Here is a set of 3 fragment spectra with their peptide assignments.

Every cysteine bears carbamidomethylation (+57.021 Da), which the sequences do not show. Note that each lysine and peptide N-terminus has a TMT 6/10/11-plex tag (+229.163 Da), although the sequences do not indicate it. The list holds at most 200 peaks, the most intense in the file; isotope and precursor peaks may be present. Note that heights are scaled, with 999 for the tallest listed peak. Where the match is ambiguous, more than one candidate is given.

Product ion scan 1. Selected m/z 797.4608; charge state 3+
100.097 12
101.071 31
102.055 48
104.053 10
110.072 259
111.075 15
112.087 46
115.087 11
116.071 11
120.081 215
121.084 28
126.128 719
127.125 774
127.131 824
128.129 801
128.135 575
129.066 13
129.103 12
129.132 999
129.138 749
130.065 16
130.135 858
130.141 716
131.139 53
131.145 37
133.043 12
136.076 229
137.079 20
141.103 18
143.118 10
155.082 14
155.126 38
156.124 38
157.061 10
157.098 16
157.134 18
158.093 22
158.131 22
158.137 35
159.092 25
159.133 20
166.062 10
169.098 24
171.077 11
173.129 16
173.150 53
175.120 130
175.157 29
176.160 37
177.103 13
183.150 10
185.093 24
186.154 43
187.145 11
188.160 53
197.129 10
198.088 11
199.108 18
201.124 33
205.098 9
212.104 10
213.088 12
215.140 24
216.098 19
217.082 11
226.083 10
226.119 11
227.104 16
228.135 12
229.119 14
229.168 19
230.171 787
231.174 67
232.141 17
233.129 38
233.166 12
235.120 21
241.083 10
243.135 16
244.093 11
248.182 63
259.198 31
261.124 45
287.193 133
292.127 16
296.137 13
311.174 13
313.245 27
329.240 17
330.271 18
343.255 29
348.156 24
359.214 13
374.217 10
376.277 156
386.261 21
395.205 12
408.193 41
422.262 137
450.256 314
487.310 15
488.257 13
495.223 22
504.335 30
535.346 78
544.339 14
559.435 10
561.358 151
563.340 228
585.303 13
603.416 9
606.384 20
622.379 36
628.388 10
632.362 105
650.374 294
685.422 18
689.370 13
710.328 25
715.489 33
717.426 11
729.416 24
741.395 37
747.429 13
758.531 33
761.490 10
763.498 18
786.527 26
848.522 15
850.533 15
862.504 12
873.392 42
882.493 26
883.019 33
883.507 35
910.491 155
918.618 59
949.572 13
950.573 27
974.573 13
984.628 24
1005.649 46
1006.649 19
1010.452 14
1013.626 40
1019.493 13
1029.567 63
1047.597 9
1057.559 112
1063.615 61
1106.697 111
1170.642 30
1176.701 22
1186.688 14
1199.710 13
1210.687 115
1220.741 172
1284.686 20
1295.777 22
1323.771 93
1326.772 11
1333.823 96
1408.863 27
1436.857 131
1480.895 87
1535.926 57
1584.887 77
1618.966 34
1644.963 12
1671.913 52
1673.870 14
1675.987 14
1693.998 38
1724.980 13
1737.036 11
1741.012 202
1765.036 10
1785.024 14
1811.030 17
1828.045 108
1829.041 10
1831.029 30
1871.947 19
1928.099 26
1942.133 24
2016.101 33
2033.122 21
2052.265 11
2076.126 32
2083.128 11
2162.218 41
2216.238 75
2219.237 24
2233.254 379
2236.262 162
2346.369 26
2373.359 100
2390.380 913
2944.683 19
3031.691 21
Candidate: GYISPYFINTSKGQK (prob. 99%)
Calculated monoisotopic mass: 2389.3614 Da | Explained intensity: 74% | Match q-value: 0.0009
Fragment ions: 101.071 immonium Q, 120.081 immonium F, 121.084 immonium F M+1, 126.128 reporter ion, 127.125 reporter ion, 127.131 reporter ion, 128.129 reporter ion, 128.135 reporter ion, 129.132 reporter ion, 129.138 reporter ion, 130.135 reporter ion, 130.141 reporter ion, 131.139 reporter ion, 131.145 reporter ion, 136.076 immonium Y, 137.079 immonium Y M+1, 230.171 tag ion, 231.174 tag ion M+1, 259.198 a1+, 287.193 b1+, 348.156 int(SPY), 376.277 y1+, 408.193 int(PYF), 422.262 a2+, 450.256 b2+, 487.310 y2-NH3+, 495.223 int(SPYF), 504.335 y2+, 535.346 a3+, 561.358 y3+, 563.340 b3+, 622.379 a4+, 632.362 b4-H2O+, 650.374 b4+, 729.416 b5-H2O+, 747.429 b5+, 862.504 y11-NH3++, 882.493 a6+, 910.491 b6+, 918.618 y4+, 1005.649 y5+, 1006.649 y5+ M+1, 1029.567 a7+, 1057.559 b7+, 1106.697 y6+, 1170.642 b8+, 1220.741 y7+, 1284.686 b9+, 1333.823 y8+, 1480.895 y9+, 1741.012 y11+, 1811.030 y12-NH3+, 1828.045 y12+, 1829.041 y12+ M+1, 2390.380 parent+

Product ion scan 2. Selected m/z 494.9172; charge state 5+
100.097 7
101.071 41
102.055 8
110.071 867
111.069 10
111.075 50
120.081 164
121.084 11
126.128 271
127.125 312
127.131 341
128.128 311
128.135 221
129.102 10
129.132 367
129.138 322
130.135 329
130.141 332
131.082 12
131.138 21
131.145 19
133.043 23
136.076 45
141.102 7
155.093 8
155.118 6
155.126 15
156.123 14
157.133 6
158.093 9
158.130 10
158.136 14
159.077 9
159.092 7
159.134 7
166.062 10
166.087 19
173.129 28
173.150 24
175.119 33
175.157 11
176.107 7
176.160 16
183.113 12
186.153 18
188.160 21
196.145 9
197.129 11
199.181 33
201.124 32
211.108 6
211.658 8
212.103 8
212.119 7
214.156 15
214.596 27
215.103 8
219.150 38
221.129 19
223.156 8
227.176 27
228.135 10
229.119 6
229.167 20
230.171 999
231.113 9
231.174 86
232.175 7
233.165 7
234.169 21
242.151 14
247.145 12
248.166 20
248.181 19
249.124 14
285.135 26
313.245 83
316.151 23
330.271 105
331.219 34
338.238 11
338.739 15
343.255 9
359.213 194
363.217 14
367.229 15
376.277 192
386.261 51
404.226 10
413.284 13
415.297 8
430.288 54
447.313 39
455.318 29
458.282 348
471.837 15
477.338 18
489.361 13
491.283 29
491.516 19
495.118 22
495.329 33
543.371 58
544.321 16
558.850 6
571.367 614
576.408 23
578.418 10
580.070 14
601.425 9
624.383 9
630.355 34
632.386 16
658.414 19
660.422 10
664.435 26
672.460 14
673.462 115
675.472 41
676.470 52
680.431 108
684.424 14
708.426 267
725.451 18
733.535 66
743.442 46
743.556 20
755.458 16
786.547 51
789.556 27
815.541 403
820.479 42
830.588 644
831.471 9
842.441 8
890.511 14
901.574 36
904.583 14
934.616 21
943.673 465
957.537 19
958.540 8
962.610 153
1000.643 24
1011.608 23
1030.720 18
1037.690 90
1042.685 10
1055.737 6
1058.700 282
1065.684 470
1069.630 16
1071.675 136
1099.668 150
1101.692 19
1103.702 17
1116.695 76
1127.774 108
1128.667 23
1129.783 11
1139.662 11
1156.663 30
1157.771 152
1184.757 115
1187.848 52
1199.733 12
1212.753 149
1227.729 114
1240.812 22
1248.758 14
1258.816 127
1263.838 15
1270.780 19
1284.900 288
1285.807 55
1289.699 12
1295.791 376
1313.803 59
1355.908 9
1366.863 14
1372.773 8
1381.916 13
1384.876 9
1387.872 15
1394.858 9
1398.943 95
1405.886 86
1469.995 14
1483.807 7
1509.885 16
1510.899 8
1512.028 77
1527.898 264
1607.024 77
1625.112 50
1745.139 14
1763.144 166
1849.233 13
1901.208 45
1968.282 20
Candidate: EVLHKFTVDLPKK (prob. 99%)
Calculated monoisotopic mass: 2469.5494 Da | Explained intensity: 72% | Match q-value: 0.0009
Fragment ions: 102.055 immonium E, 110.071 immonium H, 111.075 immonium H M+1, 120.081 immonium F, 121.084 immonium F M+1, 126.128 reporter ion, 127.125 reporter ion, 127.131 reporter ion, 128.128 reporter ion, 128.135 reporter ion, 129.132 reporter ion, 129.138 reporter ion, 130.135 reporter ion, 130.141 reporter ion, 131.138 reporter ion, 131.145 reporter ion, 173.129 int(TV-CO), 183.113 int(TV-H2O), 201.124 int(TV), 215.103 int(VD), 221.129 int(FT-CO), 229.119 int(DL), 230.171 tag ion, 231.113 int(FT-H2O), 231.174 tag ion M+1, 232.175 tag ion M+2, 249.124 int(FT), 316.151 int(TVD), 331.219 a1+, 359.213 b1+, 376.277 y1+, 430.288 a2+, 455.318 int(PK), 458.282 b2+, 491.516 parent-NH3^5, 495.329 int(HK), 543.371 a3+, 571.367 b3+, 680.431 a4+, 708.426 b4+, 733.535 y2+, 743.442 int(HKFT), 830.588 y3+, 943.673 y4+, 1037.690 a5+, 1058.700 y5+, 1065.684 b5+, 1157.771 y6+, 1184.757 a6+, 1212.753 b6+, 1240.812 y7-H2O+, 1258.816 y7+, 1285.807 a7+, 1295.791 b7-H2O+, 1313.803 b7+, 1387.872 y8-H2O+, 1394.858 b8-H2O+, 1405.886 y8+, 1509.885 b9-H2O+, 1510.899 b9-H2O+ M+1, 1527.898 b9+, 1745.139 y9-H2O+, 1763.144 y9+

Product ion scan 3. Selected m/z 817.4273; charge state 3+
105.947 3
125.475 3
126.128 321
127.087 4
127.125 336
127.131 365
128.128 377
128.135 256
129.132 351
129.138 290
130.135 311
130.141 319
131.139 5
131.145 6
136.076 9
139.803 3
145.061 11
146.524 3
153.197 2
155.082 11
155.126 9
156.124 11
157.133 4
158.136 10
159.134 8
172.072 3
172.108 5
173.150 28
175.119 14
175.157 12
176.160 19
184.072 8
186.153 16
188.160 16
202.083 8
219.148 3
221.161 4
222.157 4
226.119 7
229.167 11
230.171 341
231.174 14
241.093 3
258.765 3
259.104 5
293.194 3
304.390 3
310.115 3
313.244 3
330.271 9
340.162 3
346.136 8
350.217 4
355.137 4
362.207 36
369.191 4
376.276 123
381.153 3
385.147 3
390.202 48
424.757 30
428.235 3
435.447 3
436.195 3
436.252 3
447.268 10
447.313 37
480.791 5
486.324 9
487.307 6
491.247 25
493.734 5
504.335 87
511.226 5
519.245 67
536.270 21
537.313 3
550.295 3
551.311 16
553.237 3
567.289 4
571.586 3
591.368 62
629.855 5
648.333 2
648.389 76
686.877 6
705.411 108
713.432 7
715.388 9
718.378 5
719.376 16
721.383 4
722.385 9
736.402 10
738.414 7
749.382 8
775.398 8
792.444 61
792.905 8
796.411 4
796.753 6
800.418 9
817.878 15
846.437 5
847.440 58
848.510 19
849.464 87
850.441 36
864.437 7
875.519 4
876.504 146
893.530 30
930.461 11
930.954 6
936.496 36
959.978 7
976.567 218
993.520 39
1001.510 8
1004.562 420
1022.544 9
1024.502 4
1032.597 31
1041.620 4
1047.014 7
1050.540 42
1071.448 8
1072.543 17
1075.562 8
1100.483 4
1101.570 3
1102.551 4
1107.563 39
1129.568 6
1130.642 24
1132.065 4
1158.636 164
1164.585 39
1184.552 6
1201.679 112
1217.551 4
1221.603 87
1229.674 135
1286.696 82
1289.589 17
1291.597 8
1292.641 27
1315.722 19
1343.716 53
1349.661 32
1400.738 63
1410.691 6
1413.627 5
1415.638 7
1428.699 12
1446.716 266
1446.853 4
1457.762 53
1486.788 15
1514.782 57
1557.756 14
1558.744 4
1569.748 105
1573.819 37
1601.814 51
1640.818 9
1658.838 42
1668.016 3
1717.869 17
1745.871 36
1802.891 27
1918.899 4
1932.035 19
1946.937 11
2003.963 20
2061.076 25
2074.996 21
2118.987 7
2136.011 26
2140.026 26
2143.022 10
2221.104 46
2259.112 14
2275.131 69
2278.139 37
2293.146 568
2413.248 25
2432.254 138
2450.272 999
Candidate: CEKQPGAGGGGGSGSGGSGAK (prob. 99%)
Calculated monoisotopic mass: 2449.2588 Da | Explained intensity: 81% | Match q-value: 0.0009
Fragment ions: 126.128 reporter ion, 127.087 int(PG-CO), 127.125 reporter ion, 127.131 reporter ion, 128.128 reporter ion, 128.135 reporter ion, 129.132 reporter ion, 129.138 reporter ion, 130.135 reporter ion, 130.141 reporter ion, 131.139 reporter ion, 131.145 reporter ion, 145.061 int(GS), 155.082 int(PG), 172.072 int(GGG), 184.072 int(GGS-H2O), 202.083 int(GGS), 226.119 int(QP), 230.171 tag ion, 231.174 tag ion M+1, 259.104 int(GGGS), 340.162 int(PGAGG), 362.207 a1+, 376.276 y1+, 390.202 b1+, 447.313 y2+, 486.324 y3-H2O+, 487.307 y3-NH3+, 491.247 a2+, 504.335 y3+, 519.245 b2+, 551.311 b5++, 591.368 y4+, 648.389 y5+, 705.411 y6+, 749.382 b12-NH3++, 792.444 y7+, 792.905 b13-NH3++, 848.510 a3+, 849.464 y8+, 864.437 b15-H2O++, 876.504 b3+, 930.461 b17++, 936.496 y9+, 976.567 a4+, 993.520 y10+, 1004.562 b4+, 1050.540 y11+, 1107.563 y12+, 1130.642 a6+, 1158.636 b6+, 1164.585 y13+, 1201.679 a7+, 1221.603 y14+, 1229.674 b7+, 1286.696 b8+, 1292.641 y15+, 1315.722 a9+, 1343.716 b9+, 1349.661 y16+, 1400.738 b10+, 1428.699 y17-H2O+, 1446.716 y17+, 1457.762 b11+, 1486.788 a12+, 1514.782 b12+, 1557.756 y18-NH3+, 1573.819 a13+, 1601.814 b13+, 1640.818 b14-H2O+, 1658.838 b14+, 1717.869 a15+, 1745.871 b15+, 1802.891 b16+, 1932.035 y19+, 1946.937 b18+, 2003.963 b19+, 2061.076 y20+, 2074.996 b20+, 2450.272 parent+

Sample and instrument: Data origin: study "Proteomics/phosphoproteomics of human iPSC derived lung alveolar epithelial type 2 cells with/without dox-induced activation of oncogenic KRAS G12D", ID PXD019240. The origin of the sample is Homo sapiens. The protein sample was treated with trypsin for digestion. Analysis was carried out on Q Exactive HF-X. Charge deconvolution was applied to those fragments whose charge was readable.